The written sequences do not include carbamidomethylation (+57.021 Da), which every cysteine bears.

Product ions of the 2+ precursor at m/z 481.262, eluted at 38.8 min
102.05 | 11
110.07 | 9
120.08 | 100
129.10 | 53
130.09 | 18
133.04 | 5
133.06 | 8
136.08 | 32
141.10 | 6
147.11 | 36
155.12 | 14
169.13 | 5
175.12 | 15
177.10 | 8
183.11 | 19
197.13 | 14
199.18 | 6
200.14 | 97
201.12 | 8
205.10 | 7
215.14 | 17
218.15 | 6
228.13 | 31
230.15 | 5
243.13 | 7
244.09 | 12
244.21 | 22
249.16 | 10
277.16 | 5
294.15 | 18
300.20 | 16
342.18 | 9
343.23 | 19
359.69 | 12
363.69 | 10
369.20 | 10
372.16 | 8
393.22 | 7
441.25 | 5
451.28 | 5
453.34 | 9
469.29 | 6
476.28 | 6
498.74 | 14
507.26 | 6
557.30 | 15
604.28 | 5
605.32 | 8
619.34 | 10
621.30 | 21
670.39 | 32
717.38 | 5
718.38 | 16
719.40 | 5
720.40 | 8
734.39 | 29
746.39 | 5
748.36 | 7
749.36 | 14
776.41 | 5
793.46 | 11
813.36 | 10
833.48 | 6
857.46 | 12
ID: NLINNVM[Oxidation]K (prob. 0.99)
Explained intensity: 40%
Bonds covered: 6 of 7
Organism: Entamoeba histolytica
Neutral mass: 960.509 Da
Annotated peaks: 129.10 is y1-H2O, 130.09 is y1-NH3, 147.11 is y1, 200.14 is a2, 228.13 is b2, 230.15 is y2-CH4SO, 294.15 is y2, 342.18 is INN internal, 393.22 is y3, 441.25 is INNV internal, 507.26 is y4, 557.30 is y5-CH4SO, 604.28 is y5-NH3, 621.30 is y5, 670.39 is y6-CH4SO, 734.39 is y6

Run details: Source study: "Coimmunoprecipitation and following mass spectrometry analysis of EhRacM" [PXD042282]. The origin of the sample is Entamoeba histolytica HM-1:IMSS. Sample conditions: strain: HM-1:IMSS; material: trophozoites; genotype: HA-EhRacM overexpression; treatment: DSP crosslinking; medium: BIS medium; extract: anti-HA co-immunoprecipitation eluate. Proteolytic enzyme: trypsin. Spectrometer: Orbitrap Fusion Lumos.